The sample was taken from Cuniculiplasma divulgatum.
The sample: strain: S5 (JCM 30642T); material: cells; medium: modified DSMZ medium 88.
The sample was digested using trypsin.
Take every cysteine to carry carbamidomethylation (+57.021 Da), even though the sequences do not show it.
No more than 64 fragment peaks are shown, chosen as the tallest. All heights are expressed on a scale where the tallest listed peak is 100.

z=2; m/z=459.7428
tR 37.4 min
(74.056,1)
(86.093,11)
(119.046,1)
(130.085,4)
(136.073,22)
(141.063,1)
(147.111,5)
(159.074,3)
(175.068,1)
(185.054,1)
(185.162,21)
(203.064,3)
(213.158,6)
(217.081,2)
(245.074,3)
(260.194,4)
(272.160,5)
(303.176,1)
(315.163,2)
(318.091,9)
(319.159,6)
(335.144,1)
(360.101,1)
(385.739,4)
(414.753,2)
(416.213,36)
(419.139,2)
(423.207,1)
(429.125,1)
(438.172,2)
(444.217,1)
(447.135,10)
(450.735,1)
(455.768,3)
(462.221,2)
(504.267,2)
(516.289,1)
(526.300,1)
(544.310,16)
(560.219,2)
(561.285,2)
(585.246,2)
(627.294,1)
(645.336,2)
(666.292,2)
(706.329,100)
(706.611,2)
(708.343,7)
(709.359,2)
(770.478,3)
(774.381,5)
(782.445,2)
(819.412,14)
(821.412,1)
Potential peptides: {"VISDDEIK": "fairly high, 95%"}
Modified residues: none | Chemical formula: C39H67N9O16 | Error: +0.5 ppm | Bonds covered: 5 of 7 | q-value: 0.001 | Order not fixed by the main ion series: S3-D4, D5-E6
Identified fragments:
immonium L/I: 86.09
y(1)-NH3: 130.09
y(1): 147.11
SD-H2O internal: 185.05
a(2): 185.16
SD internal: 203.06
b(2): 213.16
DE-CO internal: 217.08
DE internal: 245.07
y(2): 260.19
SDD internal: 318.09
DDE internal: 360.10
SDDE internal: 447.14
precursor-H2O 2+: 450.74
y(4): 504.27
y(6): 706.33
y(7): 819.41